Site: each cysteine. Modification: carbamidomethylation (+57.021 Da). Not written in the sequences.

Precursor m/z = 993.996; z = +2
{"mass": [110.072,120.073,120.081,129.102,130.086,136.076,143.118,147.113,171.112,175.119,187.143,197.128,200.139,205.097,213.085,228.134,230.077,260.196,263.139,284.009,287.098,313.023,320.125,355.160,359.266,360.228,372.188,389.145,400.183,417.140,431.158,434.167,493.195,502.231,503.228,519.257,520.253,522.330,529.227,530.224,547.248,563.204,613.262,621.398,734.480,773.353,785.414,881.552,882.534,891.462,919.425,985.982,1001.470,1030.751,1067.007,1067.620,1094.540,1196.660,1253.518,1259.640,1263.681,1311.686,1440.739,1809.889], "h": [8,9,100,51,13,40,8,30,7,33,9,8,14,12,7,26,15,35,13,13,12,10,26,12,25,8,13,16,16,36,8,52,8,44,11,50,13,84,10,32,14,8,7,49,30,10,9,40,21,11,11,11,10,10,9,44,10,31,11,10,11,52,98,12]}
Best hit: FGDNIEDEWFIVYVIK, probability 0.99
Elemental formula: C96H135N19O27
Monoisotopic mass: 1985.9775 Da
From protein: Protein ecdysoneless homolog (ECD, O95905)
Location: 81-96
Protein's organism: Homo sapiens
Order not shown by the fragments: F1-G2
Marked peaks: 120.08: Imm-F; 1440.74: y11; 522.33: y4; 434.17: b4; 1311.69: y10; 129.10: y1-H2O; 519.26: a5; 621.40: y5; 1067.62: y8; 881.55: y7; 136.08: Imm-Y; 417.14: b4-NH3; 260.20: y2; 530.22: b5-NH3; 1196.66: y9; 147.11: y1; 734.48: y6; 320.13: b3; 228.13: NI internal; 359.27: y3; 400.18: GDNI internal; 230.08: DN internal; 547.25: b5; 200.14: NI-CO internal; 130.09: y1-NH3; 263.14: VY internal; 205.10: b2; 287.10: GDN internal; 1253.52: b10; 431.16: DEW internal; 360.23: FIV internal

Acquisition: Sampled organism(s): Homo sapiens. Proteolysis was carried out with trypsin. Ion dissociation was performed by HCD.